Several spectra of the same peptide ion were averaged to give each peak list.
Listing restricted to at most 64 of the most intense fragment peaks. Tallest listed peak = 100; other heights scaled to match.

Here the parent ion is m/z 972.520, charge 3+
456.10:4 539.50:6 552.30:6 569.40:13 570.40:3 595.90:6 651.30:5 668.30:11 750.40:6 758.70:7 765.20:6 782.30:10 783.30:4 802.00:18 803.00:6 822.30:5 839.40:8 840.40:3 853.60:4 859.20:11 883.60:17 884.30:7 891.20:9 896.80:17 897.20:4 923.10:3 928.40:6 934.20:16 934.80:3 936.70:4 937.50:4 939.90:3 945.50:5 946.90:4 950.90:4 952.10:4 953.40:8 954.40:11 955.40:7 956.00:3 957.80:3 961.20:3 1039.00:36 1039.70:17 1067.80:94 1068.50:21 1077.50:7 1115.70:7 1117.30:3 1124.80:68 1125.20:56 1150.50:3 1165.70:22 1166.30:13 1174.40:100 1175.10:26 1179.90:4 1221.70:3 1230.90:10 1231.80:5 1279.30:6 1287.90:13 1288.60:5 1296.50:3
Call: DIINIVNGPITYSPDILPMVGPHQGVR
Chance of being right: 0.99
Formula: C131H211N35O38S
Calculated monoisotopic mass: 2914.5375 Da
Protein match: Dimethylglycine dehydrogenase, mitochondrial (Dmgdh, Q63342)
Residues: 356-382
Residues whose order the peaks leave open: D1-I2, P9-T11, S13-L17, P18-V20, G21-R27
Peaks accounted for:
456.10 b4
552.30 b5-17
569.40 b5
570.40 b5 M+1
651.30 b6-17
668.30 b6
750.40 y7
782.30 b7
783.30 b7 M+1
802.00 y15^2
839.40 b8
840.40 b8 M+1
883.60 y16^2
896.80 y25^3
934.20 y17^2 or y26^3
1039.00 y19^2
1067.80 y20^2
1077.50 y10
1124.80 y21^2
1150.50 b11
1174.40 y22^2
1230.90 y23^2
1287.90 y24^2

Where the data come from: The sample material stems from Rattus norvegicus. Fragmentation was done with CID. Expect fragment mass errors of up to 0.5 m/z.